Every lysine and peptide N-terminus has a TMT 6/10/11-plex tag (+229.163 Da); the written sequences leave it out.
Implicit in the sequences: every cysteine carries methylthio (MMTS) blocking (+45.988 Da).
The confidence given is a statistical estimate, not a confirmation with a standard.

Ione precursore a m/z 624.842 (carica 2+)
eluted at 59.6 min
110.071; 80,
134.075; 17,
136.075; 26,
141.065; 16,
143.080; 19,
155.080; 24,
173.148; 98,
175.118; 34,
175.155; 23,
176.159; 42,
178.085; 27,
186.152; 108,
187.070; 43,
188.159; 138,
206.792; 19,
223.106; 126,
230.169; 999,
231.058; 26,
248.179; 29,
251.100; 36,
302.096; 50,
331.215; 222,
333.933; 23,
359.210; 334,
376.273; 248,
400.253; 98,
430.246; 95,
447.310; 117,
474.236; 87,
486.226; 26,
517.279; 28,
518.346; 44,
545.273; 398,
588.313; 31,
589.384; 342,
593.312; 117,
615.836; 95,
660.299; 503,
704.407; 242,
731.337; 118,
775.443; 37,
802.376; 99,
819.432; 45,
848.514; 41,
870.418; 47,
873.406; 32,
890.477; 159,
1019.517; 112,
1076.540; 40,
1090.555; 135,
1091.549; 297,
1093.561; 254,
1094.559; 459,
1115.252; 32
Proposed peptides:
1. EADDAAAK (prob. 99%)
Modifications: only the fixed ones; Elemental formula: C47[13C]8H91N11[15N]2O19; Calculated monoisotopic mass: 1247.6763 Da; Share of listed intensity explained: 61%; Bonds covered: 7 of 7
Peak identities:
143.08 internal-AA
187.07 internal-AD
230.17 tag ion
231.06 internal-DD
302.10 internal-ADD
331.22 a1
359.21 b1
376.27 y1
430.25 b2
447.31 y2
517.28 a3
518.35 y3
545.27 b3
589.38 y4
615.84 p-H2O^2+
660.30 b4
704.41 y5
731.34 b5
802.38 b6
819.43 y6
873.41 b7
890.48 y7

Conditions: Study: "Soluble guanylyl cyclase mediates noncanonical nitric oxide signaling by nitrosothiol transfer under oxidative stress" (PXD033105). The study's record names Mus musculus and Rattus norvegicus. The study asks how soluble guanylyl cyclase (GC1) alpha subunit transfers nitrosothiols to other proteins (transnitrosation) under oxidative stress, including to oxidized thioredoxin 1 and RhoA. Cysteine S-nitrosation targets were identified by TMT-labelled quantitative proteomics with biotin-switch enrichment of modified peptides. The digestion used trypsin. Data were collected on Q Exactive HF.